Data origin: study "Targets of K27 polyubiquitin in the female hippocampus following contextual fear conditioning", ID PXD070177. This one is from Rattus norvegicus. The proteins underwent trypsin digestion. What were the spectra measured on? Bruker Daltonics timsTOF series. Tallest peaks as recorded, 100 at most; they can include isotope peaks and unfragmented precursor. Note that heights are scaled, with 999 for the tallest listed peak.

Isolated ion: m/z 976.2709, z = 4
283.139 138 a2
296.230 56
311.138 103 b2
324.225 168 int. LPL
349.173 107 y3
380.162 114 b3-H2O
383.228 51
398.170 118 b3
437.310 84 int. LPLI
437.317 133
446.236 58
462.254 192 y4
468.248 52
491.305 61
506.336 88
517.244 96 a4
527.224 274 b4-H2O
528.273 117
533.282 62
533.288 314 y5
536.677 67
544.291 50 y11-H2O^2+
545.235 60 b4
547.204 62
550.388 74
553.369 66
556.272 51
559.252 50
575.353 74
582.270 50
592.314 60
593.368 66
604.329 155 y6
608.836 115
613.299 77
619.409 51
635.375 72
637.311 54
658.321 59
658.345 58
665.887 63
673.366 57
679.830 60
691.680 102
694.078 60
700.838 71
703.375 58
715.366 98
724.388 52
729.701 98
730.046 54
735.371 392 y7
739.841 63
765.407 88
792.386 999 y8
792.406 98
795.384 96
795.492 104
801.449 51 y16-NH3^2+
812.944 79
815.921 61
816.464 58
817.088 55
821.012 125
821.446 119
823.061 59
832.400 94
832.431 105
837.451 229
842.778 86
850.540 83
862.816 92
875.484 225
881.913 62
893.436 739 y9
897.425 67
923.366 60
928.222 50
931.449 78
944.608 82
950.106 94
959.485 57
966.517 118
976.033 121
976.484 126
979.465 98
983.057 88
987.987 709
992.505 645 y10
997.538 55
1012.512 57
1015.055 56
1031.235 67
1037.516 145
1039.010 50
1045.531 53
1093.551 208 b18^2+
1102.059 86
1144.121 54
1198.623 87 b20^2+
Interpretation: YFSFPGELLM(+15.99)RMLQMLVLPLIISSLVTGMAALDSK at M+1
How sure: 20%
Close rivals: YFSFPGELLM(+15.99)RMLQ(+0.98)MLVLPLIISSLVTGMAALDSK 10%
Observed mass: 3901.054 Da (M+1 peak)